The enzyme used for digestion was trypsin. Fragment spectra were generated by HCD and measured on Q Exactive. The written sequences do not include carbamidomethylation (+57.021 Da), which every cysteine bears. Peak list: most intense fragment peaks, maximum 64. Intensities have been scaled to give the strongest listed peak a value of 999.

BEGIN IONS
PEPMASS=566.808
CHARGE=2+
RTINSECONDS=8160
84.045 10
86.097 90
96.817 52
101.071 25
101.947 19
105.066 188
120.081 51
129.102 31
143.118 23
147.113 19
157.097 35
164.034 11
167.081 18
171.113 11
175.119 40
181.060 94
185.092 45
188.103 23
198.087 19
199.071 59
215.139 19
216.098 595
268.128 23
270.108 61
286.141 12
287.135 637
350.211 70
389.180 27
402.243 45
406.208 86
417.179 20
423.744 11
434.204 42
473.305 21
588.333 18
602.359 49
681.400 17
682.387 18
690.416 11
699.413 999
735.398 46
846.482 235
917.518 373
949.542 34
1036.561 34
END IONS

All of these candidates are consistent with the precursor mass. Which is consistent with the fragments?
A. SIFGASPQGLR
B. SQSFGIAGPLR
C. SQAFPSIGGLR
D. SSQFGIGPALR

Final answer: C, SQAFPSIGGLR.

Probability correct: 99%
Marked peaks:
y(7) 699.413
b(3) 287.135
b(2) 216.098
y(9) 917.518
y(8) 846.482
L/I immonium 86.097
a(4) 406.208
y(7)^2 350.211
b(3)-NH3 270.108
b(2)-NH3 199.071
F immonium 120.081
y(6) 602.359
y(4) 402.243
internal PS 185.092
b(4) 434.204
y(1) 175.119
internal PS-CO 157.097
Q immonium 101.071
a(2) 188.103
internal IG-CO 143.118
b(4)-NH3 417.179
b(2)-H2O 198.087
internal PS-H2O 167.081
y(7)-NH3 682.387
y(7)-H2O 681.400
internal IG 171.113
y(8)^2 423.744
Q-NH3 immonium 84.045